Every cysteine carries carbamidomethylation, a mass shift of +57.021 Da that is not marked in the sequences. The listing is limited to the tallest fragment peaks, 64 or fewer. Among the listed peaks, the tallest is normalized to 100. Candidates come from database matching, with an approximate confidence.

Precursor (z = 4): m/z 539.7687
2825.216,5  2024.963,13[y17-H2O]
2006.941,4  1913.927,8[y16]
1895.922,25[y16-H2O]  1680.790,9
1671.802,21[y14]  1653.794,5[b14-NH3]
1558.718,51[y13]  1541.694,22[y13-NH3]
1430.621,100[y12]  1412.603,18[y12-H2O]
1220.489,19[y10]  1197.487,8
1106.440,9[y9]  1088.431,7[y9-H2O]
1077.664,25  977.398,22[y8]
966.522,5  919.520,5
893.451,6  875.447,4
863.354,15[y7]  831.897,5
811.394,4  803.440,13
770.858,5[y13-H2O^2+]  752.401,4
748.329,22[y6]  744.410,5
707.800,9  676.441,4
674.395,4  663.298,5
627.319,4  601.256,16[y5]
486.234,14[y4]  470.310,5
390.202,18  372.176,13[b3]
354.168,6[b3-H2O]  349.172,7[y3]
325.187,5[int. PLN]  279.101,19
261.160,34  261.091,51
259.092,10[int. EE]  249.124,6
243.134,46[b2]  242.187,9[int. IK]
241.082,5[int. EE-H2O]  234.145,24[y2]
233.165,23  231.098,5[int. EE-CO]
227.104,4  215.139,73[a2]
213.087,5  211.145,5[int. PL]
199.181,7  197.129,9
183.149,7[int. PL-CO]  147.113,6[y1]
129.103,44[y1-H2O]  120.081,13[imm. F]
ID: LEEIIKPLNENDFDHDSK (near certain, 99%)
PTMs: none
Theoretical neutral mass: 2155.0433 Da
Intensity explained: 68%
Source protein: Uncharacterized protein LOC113492040 (LOC113492040, A0A7E5VA15)
Location: 112-129
Taxon: Trichoplusia ni
Precursor neutral mass: 2155.046 Da

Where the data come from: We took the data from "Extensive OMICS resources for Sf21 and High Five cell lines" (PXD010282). Organisms in this study: Spodoptera frugiperda and Trichoplusia ni. Recorded for this sample: strain: High Five; material: cells; extract: tryptic peptides, high pH reversed-phase prefractionated; method: MaxQuant Andromeda peak list, HCD FTMS. Protease used: trypsin. Where isotope peaks gave a fragment's charge, it was converted to its singly charged m/z.